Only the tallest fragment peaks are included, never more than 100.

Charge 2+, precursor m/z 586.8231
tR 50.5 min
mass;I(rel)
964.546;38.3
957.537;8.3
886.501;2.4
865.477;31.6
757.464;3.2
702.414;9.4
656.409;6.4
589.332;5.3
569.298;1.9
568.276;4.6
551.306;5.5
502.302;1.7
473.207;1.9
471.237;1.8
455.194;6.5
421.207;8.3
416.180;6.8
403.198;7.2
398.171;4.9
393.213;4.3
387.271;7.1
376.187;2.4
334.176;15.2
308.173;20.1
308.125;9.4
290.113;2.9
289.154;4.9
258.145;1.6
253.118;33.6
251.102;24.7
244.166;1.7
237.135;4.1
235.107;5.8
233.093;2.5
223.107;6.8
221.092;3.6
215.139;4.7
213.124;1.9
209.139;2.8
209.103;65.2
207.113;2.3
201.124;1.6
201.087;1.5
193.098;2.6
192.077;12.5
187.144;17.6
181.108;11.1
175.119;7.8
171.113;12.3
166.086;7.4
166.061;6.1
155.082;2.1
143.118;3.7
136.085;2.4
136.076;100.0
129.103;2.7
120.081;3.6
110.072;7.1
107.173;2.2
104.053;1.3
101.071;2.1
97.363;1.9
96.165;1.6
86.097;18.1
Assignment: AHVYLSDVLR - 0.99
Modified residues: none
Elemental formula: C53H85N15O15
Monoisotopic mass: 1171.6350 Da
Precursor mass error: -2.8 ppm
Matched intensity: 55%
Source protein: FAS1-like dehydratase domain-containing protein (Pden_3229, A1B716)
Residues: 328-337
Protein's organism: Paracoccus denitrificans
Observed mass: 1171.632 Da
Order taken from the database: V8-L9
Peak identities:
m/z 86.097: Imm-L/I
m/z 110.072: Imm-H
m/z 136.076: Imm-Y
m/z 175.119: y1+
m/z 181.108: a2+
m/z 201.124: internal LS
m/z 209.103: b2+
m/z 209.139: internal HV-CO
m/z 237.135: internal HV
m/z 308.173: b3+
m/z 387.271: y3+
m/z 471.237: b4+
m/z 502.302: y4+
m/z 551.306: y9++
m/z 589.332: y5+
m/z 702.414: y6+
m/z 865.477: y7+
m/z 964.546: y8+

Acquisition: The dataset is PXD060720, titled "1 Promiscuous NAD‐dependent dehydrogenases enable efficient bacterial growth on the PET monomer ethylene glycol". Sample species: Paracoccus denitrificans SD1. Sample conditions: material: cells. The peptides come from proteins digested with trypsin. Fragmentation: HCD; instrument: Orbitrap Exploris 480.